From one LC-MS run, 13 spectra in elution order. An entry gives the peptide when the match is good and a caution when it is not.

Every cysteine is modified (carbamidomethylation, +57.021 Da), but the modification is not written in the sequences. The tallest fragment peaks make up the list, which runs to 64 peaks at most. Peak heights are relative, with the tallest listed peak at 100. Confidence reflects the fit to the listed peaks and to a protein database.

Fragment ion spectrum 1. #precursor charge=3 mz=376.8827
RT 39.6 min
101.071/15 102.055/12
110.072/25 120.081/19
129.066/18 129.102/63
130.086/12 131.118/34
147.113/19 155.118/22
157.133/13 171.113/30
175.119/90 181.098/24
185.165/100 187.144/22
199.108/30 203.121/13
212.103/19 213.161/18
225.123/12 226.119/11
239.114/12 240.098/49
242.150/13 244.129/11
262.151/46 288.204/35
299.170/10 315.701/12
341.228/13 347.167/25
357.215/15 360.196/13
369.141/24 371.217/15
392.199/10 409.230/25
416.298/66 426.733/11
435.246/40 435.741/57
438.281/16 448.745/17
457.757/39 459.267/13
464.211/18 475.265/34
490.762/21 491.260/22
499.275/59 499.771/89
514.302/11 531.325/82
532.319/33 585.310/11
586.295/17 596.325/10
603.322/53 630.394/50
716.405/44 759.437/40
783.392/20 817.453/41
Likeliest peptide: LQQEVDKLR - 0.99
Modifications: none
Precursor mass error: -3.2 ppm
Ion assignments: {"Q immonium": 101.071, "E immonium": 102.055, "y1": 175.119, "b2-NH3": 225.123, "b2": 242.150, "y2": 288.204, "y5++": 315.701, "internal DKL": 357.215, "y6-H2O++": 371.217, "y3": 416.298, "y7-H2O++": 435.246, "y7-NH3++": 435.741, "y8-H2O++": 499.275, "y8-NH3++": 499.771, "y4-NH3": 514.302, "y4": 531.325, "y5": 630.394, "y6": 759.437}

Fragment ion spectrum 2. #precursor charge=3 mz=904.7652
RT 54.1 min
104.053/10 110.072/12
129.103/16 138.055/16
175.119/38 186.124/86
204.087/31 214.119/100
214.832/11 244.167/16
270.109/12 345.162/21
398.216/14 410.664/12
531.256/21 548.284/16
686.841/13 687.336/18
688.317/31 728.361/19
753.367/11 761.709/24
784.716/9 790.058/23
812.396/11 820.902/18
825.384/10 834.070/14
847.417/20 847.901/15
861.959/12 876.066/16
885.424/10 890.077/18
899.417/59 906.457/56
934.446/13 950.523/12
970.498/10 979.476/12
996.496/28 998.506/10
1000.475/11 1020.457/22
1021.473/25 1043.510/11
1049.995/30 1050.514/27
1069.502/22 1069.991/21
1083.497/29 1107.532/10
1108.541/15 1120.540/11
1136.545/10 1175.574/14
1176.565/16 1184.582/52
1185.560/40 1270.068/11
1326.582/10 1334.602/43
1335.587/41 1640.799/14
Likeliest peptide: NVMPGDTTQKPGPGAHQPESVWNHK - 0.90
Modifications: none
Precursor mass error: -5.0 ppm
Ion assignments: {"M immonium": 104.053, "H immonium": 110.072, "y1-H2O": 129.103, "a2": 186.124, "b2": 214.119, "internal PGD": 270.109, "b3": 345.162, "y3": 398.216, "y6-NH3": 753.367, "y22+++": 790.058, "y15-NH3++": 812.396, "y15++": 820.902, "y8-NH3": 979.476, "y8": 996.496, "y20++": 1107.532, "y22-H2O++": 1175.574, "y22++": 1184.582, "y15": 1640.799}

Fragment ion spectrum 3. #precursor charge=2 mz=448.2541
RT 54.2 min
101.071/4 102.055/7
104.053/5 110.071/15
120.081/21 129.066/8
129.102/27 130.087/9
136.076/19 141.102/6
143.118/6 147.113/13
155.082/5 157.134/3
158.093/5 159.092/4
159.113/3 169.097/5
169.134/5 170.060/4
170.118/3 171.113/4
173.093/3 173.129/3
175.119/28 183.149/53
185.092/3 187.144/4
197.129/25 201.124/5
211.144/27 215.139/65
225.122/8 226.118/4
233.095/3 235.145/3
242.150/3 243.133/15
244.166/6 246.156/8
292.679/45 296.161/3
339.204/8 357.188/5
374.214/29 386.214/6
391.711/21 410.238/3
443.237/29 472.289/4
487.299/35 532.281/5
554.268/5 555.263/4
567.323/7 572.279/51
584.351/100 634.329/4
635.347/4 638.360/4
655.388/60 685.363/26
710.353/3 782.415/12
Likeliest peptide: IPLYSFR - 0.85
Modifications: none
Precursor mass error: -3.0 ppm
Ion assignments: {"F immonium": 120.081, "Y immonium": 136.076, "y1-NH3": 158.093, "y1": 175.119, "a2": 183.149, "b2": 211.144, "y6++": 391.711, "y4-H2O": 554.268, "y4": 572.279, "y5": 685.363, "y6": 782.415}

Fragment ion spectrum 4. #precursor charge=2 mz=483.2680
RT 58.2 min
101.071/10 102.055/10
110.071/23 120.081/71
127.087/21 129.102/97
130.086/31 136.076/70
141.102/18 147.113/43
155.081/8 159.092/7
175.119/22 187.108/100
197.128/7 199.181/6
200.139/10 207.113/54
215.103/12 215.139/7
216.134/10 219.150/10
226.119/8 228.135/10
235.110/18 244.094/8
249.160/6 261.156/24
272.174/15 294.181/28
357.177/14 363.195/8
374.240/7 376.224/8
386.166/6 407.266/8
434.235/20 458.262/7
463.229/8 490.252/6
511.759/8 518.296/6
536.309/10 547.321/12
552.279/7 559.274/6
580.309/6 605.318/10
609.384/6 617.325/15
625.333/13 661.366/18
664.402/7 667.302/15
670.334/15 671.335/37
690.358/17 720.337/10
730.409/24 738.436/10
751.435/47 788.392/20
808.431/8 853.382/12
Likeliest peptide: DVSKELFK - 0.95
Modifications: none
Precursor mass error: -1.6 ppm
Ion assignments: {"E immonium": 102.055, "F immonium": 120.081, "y1-H2O": 129.102, "y1-NH3": 130.086, "y1": 147.113, "a2": 187.108, "b2": 215.103, "y2": 294.181, "y6++": 376.224, "y3": 407.266, "internal SKEL": 458.262, "y4-H2O": 518.296, "y4": 536.309, "b5": 559.274, "y5": 664.402, "y6": 751.435}

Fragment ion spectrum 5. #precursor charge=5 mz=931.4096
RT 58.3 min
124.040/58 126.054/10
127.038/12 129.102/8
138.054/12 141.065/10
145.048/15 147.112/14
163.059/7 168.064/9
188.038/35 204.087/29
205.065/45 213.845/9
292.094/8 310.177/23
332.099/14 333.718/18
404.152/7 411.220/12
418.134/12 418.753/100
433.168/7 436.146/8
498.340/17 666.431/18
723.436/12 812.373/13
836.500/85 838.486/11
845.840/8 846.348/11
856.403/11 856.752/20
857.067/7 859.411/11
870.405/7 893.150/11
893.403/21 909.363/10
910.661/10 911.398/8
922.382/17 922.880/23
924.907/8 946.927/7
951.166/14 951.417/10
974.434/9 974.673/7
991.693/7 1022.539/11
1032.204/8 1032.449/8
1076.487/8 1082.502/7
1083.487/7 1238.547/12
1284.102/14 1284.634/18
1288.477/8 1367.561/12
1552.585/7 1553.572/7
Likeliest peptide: no peptide assigned

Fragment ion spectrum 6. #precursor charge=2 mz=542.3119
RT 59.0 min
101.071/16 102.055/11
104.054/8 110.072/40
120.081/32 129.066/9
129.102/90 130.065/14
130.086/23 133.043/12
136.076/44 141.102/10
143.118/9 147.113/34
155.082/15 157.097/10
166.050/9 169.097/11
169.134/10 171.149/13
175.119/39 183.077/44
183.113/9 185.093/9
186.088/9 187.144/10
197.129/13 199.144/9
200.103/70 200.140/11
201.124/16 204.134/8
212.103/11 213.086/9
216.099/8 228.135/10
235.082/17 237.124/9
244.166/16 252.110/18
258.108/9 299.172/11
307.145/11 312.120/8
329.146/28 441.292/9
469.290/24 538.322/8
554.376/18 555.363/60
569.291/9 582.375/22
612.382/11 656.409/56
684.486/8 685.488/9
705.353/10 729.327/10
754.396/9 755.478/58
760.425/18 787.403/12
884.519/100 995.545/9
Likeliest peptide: AQEVTPAIVR - 0.90
Modifications: none
Precursor mass error: +0.8 ppm
Ion assignments: {"Q immonium": 101.071, "E immonium": 102.055, "y1": 175.119, "b2-NH3": 183.077, "b2": 200.103, "b3-NH3": 312.120, "b3": 329.146, "y5": 555.363, "y6": 656.409, "y7": 755.478, "y8": 884.519}

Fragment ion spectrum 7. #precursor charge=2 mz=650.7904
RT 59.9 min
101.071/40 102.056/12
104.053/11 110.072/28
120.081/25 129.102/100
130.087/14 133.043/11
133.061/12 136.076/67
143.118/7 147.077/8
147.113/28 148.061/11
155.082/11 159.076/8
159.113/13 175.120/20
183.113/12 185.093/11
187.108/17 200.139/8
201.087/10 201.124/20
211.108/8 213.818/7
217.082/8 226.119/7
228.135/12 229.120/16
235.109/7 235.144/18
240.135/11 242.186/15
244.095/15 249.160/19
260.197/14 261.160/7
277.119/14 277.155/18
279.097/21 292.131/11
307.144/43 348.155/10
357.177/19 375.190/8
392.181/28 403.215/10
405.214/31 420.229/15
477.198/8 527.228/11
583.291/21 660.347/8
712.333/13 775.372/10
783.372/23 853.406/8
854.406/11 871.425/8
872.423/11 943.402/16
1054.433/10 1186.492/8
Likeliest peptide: no reliable match
A peptide near this m/z would explain some peaks: IDQCAEYLCK, charge 2, m/z 650.29; its peaks: y1 147.113, b2 229.120, y2 307.144, b3 357.177, y3 420.229, y4 583.291, y5 712.333, y6 783.372, y7 943.402, y9 1186.492

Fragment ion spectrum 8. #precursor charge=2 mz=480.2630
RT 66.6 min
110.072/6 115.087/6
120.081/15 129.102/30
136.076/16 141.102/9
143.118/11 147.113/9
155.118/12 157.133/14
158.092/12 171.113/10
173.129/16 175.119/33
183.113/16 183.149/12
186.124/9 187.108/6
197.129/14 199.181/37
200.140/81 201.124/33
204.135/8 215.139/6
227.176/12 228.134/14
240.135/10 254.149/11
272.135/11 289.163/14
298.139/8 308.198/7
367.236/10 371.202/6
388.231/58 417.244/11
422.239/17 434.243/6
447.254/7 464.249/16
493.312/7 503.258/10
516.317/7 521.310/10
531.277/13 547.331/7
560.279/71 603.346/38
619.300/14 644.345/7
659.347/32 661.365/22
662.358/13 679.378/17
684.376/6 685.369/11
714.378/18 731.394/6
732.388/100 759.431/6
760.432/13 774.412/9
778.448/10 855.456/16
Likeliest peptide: NIESVIER - 0.90
Modifications: none
Precursor mass error: +3.2 ppm
Ion assignments: {"y1-NH3": 158.092, "y1": 175.119, "a2": 200.140, "b2": 228.134, "y3": 417.244, "y4": 516.317, "y5": 603.346, "y6-H2O": 714.378, "y6": 732.388}

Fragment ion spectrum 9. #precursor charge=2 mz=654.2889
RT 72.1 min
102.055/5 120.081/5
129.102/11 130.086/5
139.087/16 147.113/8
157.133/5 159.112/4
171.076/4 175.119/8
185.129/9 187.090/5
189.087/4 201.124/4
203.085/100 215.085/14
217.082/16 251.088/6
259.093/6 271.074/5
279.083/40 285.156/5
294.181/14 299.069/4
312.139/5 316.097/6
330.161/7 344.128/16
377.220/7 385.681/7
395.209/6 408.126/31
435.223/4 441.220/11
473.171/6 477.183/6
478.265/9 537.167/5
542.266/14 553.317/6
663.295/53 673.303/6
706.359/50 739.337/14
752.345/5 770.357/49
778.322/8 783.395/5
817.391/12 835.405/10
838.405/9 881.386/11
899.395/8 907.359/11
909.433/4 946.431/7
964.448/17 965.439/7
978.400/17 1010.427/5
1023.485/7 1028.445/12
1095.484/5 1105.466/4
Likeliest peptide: TDIAEDPEMMR - 0.90
Modifications: none
Precursor mass error: +7.6 ppm
Ion assignments: {"E immonium": 102.055, "y1": 175.119, "a2": 189.087, "b2": 217.082, "y5": 663.295, "y6": 778.322, "y7": 907.359, "y8": 978.400}
Probably mixed in: M(ox)MEEPMTM(ox)FK, charge 2, m/z 653.76; its peaks: y1 147.113, b2 279.083, y2 294.181, b3 408.126, y3 441.220, b4 537.167, y4 542.266, y5 673.303, y6 770.357, y7 899.395, y8 1028.445

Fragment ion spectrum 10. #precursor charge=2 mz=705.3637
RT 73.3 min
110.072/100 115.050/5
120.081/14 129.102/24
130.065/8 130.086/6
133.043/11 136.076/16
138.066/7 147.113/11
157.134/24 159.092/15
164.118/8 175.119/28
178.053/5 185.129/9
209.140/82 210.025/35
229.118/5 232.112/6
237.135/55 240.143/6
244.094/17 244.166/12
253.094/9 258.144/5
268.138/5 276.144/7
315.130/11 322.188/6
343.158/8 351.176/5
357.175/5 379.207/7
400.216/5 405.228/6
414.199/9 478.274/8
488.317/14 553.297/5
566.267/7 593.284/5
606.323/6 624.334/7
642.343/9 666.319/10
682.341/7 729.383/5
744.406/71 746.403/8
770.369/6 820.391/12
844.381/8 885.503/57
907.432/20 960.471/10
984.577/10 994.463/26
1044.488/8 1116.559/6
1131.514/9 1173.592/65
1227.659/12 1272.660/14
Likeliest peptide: no reliable match

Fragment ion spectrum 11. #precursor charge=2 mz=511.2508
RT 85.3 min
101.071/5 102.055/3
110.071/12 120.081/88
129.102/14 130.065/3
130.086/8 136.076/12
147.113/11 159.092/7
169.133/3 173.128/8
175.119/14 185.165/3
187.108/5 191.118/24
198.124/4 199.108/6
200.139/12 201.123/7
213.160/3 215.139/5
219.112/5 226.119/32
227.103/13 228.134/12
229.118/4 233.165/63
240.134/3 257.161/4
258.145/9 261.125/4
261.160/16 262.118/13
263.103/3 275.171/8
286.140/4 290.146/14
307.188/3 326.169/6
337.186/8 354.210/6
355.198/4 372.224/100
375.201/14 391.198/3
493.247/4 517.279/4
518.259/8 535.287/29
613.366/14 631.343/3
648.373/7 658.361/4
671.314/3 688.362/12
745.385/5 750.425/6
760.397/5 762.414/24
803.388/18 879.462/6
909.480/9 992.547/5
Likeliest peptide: AFDGLIDDR - 0.90
Modifications: none
Precursor mass error: -0.6 ppm
Ion assignments: {"F immonium": 120.081, "y1": 175.119, "a2": 191.118, "b2": 219.112, "internal DGL": 286.140, "y2": 290.146, "y4": 518.259, "y5": 631.343, "y6": 688.362, "y7": 803.388}
Probably mixed in: LFNIYPQK, charge 2, m/z 511.79; its peaks: y1 147.113, b2 261.160, y2 275.171, y3 372.224, b3 375.201, y4 535.287, y5 648.373, y6 762.414, y7 909.480

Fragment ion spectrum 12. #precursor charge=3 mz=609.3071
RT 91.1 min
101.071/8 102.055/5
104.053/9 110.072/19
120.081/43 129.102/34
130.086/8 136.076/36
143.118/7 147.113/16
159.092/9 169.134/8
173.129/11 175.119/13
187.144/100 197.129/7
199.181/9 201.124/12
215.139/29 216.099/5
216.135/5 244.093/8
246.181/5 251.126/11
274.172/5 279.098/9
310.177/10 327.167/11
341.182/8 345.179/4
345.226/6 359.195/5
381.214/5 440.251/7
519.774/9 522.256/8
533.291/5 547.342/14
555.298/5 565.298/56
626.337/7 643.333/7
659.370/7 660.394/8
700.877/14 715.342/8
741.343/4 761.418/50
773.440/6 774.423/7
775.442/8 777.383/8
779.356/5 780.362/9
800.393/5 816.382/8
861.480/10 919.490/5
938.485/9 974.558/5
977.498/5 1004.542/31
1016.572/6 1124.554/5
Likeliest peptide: not identified

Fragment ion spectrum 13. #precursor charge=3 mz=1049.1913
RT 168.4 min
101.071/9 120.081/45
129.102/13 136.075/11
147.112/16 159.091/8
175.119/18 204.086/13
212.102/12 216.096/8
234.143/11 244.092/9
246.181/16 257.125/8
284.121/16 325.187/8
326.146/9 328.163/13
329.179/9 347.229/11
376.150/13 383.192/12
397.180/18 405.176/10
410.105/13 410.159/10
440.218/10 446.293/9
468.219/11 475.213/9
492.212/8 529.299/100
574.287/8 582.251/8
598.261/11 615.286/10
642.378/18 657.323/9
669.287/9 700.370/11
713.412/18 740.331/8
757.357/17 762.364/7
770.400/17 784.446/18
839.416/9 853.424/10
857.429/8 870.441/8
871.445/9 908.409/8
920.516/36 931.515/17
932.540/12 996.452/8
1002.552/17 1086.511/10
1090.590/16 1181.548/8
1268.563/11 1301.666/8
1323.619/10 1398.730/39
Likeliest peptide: unassigned

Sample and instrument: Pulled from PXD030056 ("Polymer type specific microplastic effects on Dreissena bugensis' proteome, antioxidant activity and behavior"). Organism(s): Dreissena rostriformis bugensis. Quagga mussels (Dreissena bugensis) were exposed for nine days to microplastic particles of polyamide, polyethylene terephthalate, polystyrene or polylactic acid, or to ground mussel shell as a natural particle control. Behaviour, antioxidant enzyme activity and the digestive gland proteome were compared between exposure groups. Recorded for this sample: material: digestive gland. Digestion protease: trypsin. The experiment used Q Exactive HF-X as its mass spectrometer.